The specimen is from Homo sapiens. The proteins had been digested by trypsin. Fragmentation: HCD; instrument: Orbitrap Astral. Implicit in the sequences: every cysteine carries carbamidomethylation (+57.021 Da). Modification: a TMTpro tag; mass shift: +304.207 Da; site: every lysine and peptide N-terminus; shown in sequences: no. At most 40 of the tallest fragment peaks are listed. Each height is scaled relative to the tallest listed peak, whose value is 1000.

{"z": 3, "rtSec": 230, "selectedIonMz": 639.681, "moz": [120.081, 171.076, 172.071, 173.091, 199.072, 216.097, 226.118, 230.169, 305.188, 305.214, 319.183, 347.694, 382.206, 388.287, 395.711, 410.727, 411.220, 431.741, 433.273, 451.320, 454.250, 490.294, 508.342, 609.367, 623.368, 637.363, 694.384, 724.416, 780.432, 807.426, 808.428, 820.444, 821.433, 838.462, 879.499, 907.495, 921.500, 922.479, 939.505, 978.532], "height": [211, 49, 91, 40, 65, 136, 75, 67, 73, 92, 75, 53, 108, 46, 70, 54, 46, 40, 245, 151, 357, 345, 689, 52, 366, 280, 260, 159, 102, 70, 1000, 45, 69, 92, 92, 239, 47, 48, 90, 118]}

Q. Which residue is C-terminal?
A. It is lysine (K).

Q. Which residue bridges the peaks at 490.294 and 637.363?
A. The gap comes to 147.069. The residue that fits is phenylalanine (F), residue mass 147.068.

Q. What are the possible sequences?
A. QGFGNVATNTDGK [near certain, 99%]

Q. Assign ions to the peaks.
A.
- y1, 451.320
- y2, 508.342
- y3, 623.368
- y4, 724.416
- y5, 838.462
- y6, 939.505
- b1, 433.273
- b2, 490.294
- b3, 637.363
- b4, 694.384
- b5, 808.428
- b6, 907.495
- b7, 978.532
- y5-H2O, 820.444
- y5-NH3, 821.433
- y5-H2O²⁺, 410.727
- y5-NH3²⁺, 411.220
- y6-H2O, 921.500
- y6-NH3, 922.479
- a3, 609.367
- a5, 780.432
- a6, 879.499
- internal GN, 172.071
- internal AT, 173.091
- internal TN, 216.097
- Imm-F, 120.081
- intact tag, 305.214

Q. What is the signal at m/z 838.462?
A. Ion: y5. m/z: 838.462. Corresponds to the last 5 residues (NTDGK), charge 1+.

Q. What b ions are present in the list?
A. b1, b2, b3, b4, b5, b6 and b7.